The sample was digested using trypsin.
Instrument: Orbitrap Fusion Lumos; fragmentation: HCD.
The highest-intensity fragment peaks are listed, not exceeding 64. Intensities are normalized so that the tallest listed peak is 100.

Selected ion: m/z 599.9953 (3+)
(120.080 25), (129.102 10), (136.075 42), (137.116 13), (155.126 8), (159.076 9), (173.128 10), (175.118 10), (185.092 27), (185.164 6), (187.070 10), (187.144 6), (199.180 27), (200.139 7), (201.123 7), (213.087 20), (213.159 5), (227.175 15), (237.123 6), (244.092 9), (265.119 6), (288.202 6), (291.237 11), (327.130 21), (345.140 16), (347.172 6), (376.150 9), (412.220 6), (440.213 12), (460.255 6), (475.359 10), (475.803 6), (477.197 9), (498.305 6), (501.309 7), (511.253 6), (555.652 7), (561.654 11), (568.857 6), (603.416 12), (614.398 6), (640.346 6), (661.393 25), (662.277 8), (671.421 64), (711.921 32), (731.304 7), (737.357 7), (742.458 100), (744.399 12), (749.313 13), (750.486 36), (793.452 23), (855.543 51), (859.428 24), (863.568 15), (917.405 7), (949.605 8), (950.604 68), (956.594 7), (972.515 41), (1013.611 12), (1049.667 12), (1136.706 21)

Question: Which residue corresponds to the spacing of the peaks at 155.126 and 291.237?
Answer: The residue matching the gap of 136.111 is lysine (K) with a heavy SILAC label, residue mass 136.109.

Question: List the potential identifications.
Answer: DPYTGQSVSLFQALK[Label:13C(6)15N(2)]K[Label:13C(6)15N(2)]
P(correct): 99%

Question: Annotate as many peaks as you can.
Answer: [(120.080, "Imm-F"), (136.075, "Imm-Y"), (137.116, "y1-H2O"), (155.126, "y1"), (159.076, "internal TG"), (173.128, "internal SL-CO"), (185.092, "a2"), (201.123, "internal SL"), (213.087, "b2"), (237.123, "internal YT-CO"), (265.119, "internal YT"), (291.237, "y2"), (347.172, "internal FQA"), (376.150, "b3"), (460.255, "internal LFQA"), (475.359, "y4"), (475.803, "y8^2"), (477.197, "b4"), (561.654, "y15^3"), (568.857, "y10^2"), (603.416, "y5"), (661.393, "y12^2"), (662.277, "b6"), (711.921, "y13^2"), (731.304, "b7-H2O"), (749.313, "b7"), (750.486, "y6"), (793.452, "y14^2"), (863.568, "y7"), (917.405, "b9-H2O"), (950.604, "y8"), (1049.667, "y9"), (1136.706, "y10")]